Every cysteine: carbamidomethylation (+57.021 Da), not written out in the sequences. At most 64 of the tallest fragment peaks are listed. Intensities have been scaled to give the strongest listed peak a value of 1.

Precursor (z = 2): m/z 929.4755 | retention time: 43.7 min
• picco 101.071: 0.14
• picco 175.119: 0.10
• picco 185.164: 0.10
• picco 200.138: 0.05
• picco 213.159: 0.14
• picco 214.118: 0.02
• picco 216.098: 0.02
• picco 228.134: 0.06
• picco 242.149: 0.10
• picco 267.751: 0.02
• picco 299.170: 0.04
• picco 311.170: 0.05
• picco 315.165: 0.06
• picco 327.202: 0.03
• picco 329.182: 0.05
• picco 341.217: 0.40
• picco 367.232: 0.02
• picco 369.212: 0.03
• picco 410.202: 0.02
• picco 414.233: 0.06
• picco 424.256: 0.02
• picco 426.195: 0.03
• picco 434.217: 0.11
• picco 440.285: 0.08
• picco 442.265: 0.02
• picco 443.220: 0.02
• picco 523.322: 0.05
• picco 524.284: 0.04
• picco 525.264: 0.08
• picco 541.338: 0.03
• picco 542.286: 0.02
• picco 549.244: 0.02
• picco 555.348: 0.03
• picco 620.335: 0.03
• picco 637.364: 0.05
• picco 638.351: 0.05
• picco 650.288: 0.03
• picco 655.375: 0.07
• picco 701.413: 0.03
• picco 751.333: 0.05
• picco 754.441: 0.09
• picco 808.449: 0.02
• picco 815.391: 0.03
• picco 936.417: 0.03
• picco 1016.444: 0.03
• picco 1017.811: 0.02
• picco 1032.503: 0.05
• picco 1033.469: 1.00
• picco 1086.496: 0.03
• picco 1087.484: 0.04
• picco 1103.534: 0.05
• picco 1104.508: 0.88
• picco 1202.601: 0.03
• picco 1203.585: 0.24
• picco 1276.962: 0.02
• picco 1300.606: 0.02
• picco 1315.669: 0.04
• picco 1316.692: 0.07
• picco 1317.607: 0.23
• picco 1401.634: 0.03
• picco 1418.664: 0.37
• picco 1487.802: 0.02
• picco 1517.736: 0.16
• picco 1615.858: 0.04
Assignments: [(175.119, "y1 +R"), (434.217, "y3 +QM"), (549.244, "y4 +D"), (650.288, "y5 +T"), (751.333, "y6 +T"), (936.417, "y8 +NA"), (1033.469, "y9 +P"), (1104.508, "y10 +A"), (1203.585, "y11 +V"), (1317.607, "y12 +N"), (1418.664, "y13 +T"), (1517.736, "y14 +V"), (213.159, "b2 +VI"), (341.217, "b3 +Q"), (440.285, "b4 +V"), (541.338, "b5 +T"), (655.375, "b6 +N"), (754.441, "b7 +V"), (1016.444, "y9-NH3"), (1086.496, "y10-H2O"), (1087.484, "y10-NH3"), (1401.634, "y13-NH3"), (523.322, "b5-H2O"), (637.364, "b6-H2O"), (638.351, "b6-NH3"), (808.449, "b8-NH3"), (185.164, "a2"), (200.138, "int QV-CO"), (214.118, "int NV"), (216.098, "int TN"), (228.134, "int QV"), (242.149, "int IQ"), (311.170, "int QVT-H2O"), (315.165, "int VTN"), (329.182, "int QVT"), (414.233, "int VTNV"), (442.265, "int IQVT"), (443.220, "int QVTN"), (101.071, "imm Q")]
Leading candidate: VIQVTNVAPNATTDQMR
Posterior probability: 0.99
PTMs: none; Error: -2.7 ppm; Explained intensity: 86%; Backbone bonds with an ion: 13 of 16; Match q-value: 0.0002; Protein: Probable splicing factor, arginine/serine-rich 7 (LOC116302769, A0A6P8INQ6); Order taken from the database: V1-I2, N10-A11, Q15-M16

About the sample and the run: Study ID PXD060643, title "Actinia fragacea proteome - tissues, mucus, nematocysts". The sample material stems from Actinia fragacea. Conditions of this sample: material: nematocysts; extract: SDT buffer protein extract, trypsin digest. The digest was prepared with trypsin. Instrument = Q Exactive HF.